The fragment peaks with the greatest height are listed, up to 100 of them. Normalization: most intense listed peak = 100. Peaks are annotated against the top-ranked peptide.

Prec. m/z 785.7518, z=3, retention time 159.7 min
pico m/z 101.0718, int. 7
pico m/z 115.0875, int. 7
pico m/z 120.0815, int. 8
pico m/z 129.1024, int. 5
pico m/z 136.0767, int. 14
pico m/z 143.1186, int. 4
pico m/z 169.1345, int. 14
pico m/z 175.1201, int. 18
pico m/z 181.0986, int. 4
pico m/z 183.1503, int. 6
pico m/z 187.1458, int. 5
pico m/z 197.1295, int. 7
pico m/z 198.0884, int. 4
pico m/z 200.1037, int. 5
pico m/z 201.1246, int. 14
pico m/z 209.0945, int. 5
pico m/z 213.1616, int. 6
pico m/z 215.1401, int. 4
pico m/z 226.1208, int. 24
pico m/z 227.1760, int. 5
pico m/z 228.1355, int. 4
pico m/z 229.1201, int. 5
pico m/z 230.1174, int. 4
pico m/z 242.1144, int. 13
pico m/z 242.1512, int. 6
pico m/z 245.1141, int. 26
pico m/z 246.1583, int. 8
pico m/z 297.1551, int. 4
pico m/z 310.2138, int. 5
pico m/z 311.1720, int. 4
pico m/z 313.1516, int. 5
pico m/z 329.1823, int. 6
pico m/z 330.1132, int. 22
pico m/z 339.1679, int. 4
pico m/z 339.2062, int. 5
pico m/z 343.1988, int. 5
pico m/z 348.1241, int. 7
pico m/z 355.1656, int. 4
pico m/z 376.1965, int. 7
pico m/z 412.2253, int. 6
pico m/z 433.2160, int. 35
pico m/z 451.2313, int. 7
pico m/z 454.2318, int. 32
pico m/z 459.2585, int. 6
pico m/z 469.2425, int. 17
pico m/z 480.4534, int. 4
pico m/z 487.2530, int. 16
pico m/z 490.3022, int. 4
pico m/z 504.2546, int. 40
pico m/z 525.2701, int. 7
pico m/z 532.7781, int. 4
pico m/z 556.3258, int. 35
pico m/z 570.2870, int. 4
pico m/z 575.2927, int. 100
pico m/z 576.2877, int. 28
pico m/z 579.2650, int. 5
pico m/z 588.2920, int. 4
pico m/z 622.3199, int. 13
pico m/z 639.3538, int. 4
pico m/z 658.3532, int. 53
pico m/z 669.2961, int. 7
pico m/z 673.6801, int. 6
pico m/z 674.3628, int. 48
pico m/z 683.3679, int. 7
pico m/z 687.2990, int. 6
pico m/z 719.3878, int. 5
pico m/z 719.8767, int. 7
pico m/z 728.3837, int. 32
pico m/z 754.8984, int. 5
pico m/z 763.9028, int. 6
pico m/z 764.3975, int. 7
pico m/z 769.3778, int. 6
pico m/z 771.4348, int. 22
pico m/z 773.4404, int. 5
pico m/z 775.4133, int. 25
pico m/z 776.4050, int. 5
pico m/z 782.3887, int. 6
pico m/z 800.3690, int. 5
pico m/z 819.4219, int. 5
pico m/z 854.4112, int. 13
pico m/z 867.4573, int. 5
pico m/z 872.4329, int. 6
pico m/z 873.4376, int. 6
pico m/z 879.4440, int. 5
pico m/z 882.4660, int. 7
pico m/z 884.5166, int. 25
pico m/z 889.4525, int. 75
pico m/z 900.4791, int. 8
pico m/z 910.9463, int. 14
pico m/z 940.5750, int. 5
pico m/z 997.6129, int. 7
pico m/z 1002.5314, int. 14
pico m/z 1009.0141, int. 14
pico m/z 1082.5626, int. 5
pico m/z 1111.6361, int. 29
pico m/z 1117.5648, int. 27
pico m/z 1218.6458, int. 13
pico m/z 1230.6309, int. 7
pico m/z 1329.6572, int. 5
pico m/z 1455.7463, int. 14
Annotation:
175.1201	y1 +R
376.1965	y4 +GGS
433.2160	y5 +G
504.2546	y6 +A
575.2927	y7 +A
674.3628	y8 +V
775.4133	y9 +T
889.4525	y10 +N
1002.5314	y11 +I
1117.5648	y12 +D
1230.6309	y13 +L
1455.7463	y15 +PQ
728.3837	y15++
763.9028	y16++ +A
487.2530	b6
588.2920	b7 +T
900.4791	b10 +LQA
872.4329	y10-NH3
719.3878	y15-H2O++
719.8767	y15-NH3++
754.8984	y16-H2O++
819.4219	y17-NH3++
242.1144	b3-H2O
313.1516	b4-H2O
469.2425	b6-H2O
570.2870	b7-H2O
683.3679	b8-H2O
882.4660	b10-H2O
459.2585	a6
187.1458	internal TL-CO
197.1295	internal TL-H2O
200.1037	internal QA
201.1246	internal VT
215.1401	internal TL
226.1208	internal PQ
228.1355	internal IN
229.1201	internal LD
242.1512	internal LQ
297.1551	internal QAP
311.1720	internal INT-H2O
329.1823	internal INT
339.2062	internal PQL
343.1988	internal TLQ
454.2318	internal PQLD
101.0718	imm Q
764.3975	y16++ isotope
873.4376	y10-NH3 isotope
Likeliest peptide: ASTAGVTLQAPQLDINTVAAGGGSR
P(correct): 99%
Molecular formula: C98H167N31O36; Bond coverage: 15 of 24; Protein match: 5-oxoprolinase (OPLAH, O14841); Location: 335-359; Observed mass: 2354.234 Da; Order not fixed by the main ion series: A1-V6, L8-Q9, P11-Q12, G22-S24

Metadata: This sample is of Homo sapiens origin. Sample conditions: method: Q Exactive, LC-MS/MS. Fragmented by HCD.